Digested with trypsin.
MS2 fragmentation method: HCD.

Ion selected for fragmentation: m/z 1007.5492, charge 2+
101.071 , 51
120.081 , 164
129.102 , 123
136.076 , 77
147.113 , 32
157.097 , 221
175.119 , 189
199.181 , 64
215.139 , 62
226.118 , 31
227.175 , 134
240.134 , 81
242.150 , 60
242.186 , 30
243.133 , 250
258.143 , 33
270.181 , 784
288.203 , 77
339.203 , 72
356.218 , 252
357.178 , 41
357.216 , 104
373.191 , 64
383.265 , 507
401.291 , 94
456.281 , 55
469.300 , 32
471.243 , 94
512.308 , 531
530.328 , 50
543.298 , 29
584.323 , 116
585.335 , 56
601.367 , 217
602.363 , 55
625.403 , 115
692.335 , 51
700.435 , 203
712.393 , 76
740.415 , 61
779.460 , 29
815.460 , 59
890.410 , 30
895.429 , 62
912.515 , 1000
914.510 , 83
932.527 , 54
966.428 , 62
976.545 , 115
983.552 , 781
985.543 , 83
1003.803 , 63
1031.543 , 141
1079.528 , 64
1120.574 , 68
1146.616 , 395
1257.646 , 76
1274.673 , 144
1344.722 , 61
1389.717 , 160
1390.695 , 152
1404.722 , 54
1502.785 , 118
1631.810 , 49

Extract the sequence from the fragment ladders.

The neutral mass calculated from the precursor m/z 1007.5492 and charge 2+ is 2013.084 Da.

Here is the y series, read from the C-terminus and starting from water plus a proton (19.018):
y1 175.119: +156.101 = R
y2 288.203: +113.084 = L/I
y3 401.291: +113.088 = L/I
y4 530.328: +129.037 = E
y5 601.367: +71.039 = A
y6 700.435: +99.068 = V
y7 815.460: +115.025 = D
y8 912.515: +97.055 = P
y9 983.552: +71.037 = A
y10 1146.616: +163.064 = Y
y11 1274.673: +128.057 = Q
y13 1502.785: +228.112 = perhaps D + L/I, or E + V, or M + P (order unknown)
Last y -> MH+ (whole peptide): 511.31 = a gap, not read here

The b ladder begins at 1.007 (a proton) and is read from the N-terminus:
b 157.097: +156.090 = perhaps R, or G + V (order unknown)
b 270.181: +113.084 = L/I
b 383.265: +113.084 = L/I
b 512.308: +129.043 = E
b 740.415: +228.107 = perhaps D + L/I, or E + V, or M + P (order unknown)
b 1031.543: +291.128 = perhaps Q + Y (order unknown)

From these steps alone: [156.090 Da]LLE[228.107 Da]QYAPDVAELLR. I and L are not distinguished.

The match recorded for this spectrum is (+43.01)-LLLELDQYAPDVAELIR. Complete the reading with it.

156.090: (+43.01)-L, 156.090 by calculation
228.107: LD, 228.111 by calculation
The peptide's calculated mass is 2013.078 Da.

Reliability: confident, 99%
Labelled peaks: 175.12 [y1], 288.20 [y2], 401.29 [y3], 530.33 [y4], 601.37 [y5], 700.44 [y6], 815.46 [y7], 912.52 [y8], 983.55 [y9], 1146.62 [y10], 1274.67 [y11], 1502.79 [y13], 157.10 [b1], 270.18 [b2], 383.27 [b3], 512.31 [b4], 740.42 [b6], 1031.54 [b8], 1257.65 [y11-NH3], 129.10 [a1], 242.19 [a2], 199.18 [int LL-CO], 215.14 [int LE-CO], 227.18 [int LL], 243.13 [int LE], 356.22 [int LLE], 357.18 [int LDQ], 469.30 [int LLEL], 471.24 [int LELD], 101.07 [immonium Q], 136.08 [immonium Y]